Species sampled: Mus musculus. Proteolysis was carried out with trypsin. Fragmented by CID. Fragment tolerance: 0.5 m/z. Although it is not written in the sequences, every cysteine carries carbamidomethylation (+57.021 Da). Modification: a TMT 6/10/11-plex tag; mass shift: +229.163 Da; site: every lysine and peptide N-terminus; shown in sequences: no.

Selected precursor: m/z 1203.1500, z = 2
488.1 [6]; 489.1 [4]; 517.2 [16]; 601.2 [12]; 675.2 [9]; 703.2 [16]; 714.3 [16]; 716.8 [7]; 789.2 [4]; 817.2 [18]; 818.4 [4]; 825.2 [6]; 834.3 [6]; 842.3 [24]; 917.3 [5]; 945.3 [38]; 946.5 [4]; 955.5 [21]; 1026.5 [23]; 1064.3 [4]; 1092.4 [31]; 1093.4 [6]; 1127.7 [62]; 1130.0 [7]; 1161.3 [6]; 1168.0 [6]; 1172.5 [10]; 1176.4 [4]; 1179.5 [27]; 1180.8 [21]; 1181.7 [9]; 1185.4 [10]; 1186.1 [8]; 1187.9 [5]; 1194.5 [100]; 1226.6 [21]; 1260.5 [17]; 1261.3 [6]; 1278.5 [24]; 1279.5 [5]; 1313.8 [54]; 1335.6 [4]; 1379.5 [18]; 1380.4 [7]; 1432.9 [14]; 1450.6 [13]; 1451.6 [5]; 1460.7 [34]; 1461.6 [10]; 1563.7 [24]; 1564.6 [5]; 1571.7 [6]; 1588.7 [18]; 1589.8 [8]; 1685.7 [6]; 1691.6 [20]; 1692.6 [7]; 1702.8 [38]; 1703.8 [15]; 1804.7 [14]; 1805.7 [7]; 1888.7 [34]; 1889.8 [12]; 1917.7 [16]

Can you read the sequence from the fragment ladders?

A precursor at m/z 1203.1500 with charge 2+ means a neutral mass of 2404.285 Da.

For the y series, read from the C-terminus and start from water plus a proton (19.018):
y 488.1: +469.1 = a gap of unknown composition
y 601.2: +113.1 = L/I
y 714.3: +113.1 = L/I
y 842.3: +128.0 = Q
y 955.5: +113.2 = L/I
y 1026.5: +71.0 = A
y 1127.7: +101.2 = T
y 1226.6: +98.9 = V
y 1313.8: +87.2 = S
y 1460.7: +146.9 = F
y 1588.7: +128.0 = Q
y 1702.8: +114.1 = N
y 1888.7: +185.9 = W
Interval from the last y ion to the full peptide (MH+): 516.6 = possibly M + R, or T + W, after taking off the terminal +229.16

b series | from N-terminus | start H+ (1.007):
b2 517.2: +516.2 = possibly M + R, or T + W, after taking off the terminal +229.16
b3 703.2: +186.0 = W
b4 817.2: +114.0 = N
b5 945.3: +128.1 = Q
b6 1092.4: +147.1 = F
b7 1179.5: +87.1 = S
b8 1278.5: +99.0 = V
b9 1379.5: +101.0 = T
b10 1450.6: +71.1 = A
b11 1563.7: +113.1 = L/I
b12 1691.6: +127.9 = Q
b13 1804.7: +113.1 = L/I

These singly charged ions give only part of the sequence: [gap 516.2]WNQFSVTALQLL[gap 469.1]. Each L may be isoleucine.

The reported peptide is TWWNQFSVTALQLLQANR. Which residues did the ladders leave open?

516.2 Da is (+229.16)-TW, whose residues add up to 516.290.
469.1 Da is QANR, whose residues add up to 469.240.
The peptide's calculated mass is 2404.285 Da.

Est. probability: 99%
Identified fragments: 488.1 y4, 517.2 b2, 601.2 y5, 675.2 a3, 703.2 b3, 714.3 y6, 789.2 a4, 817.2 b4, 818.4 b4 isotope, 825.2 y7-17, 842.3 y7, 917.3 a5, 945.3 b5, 955.5 y8, 1026.5 y9, 1064.3 a6, 1092.4 b6, 1093.4 b6 isotope, 1127.7 y10, 1161.3 b7-18, 1179.5 b7, 1194.5 parent-18(2+), 1226.6 y11, 1260.5 b8-18, 1261.3 b8-18 isotope, 1278.5 b8, 1279.5 b8 isotope, 1313.8 y12, 1379.5 b9, 1380.4 b9 isotope, 1450.6 b10, 1451.6 b10 isotope, 1460.7 y13, 1461.6 y13 isotope, 1563.7 b11, 1564.6 b11 isotope, 1571.7 y14-17, 1588.7 y14, 1589.8 y14 isotope, 1685.7 y15-17, 1691.6 b12, 1692.6 b12 isotope, 1702.8 y15, 1703.8 y15 isotope, 1804.7 b13, 1805.7 b13 isotope, 1888.7 y16, 1889.8 y16 isotope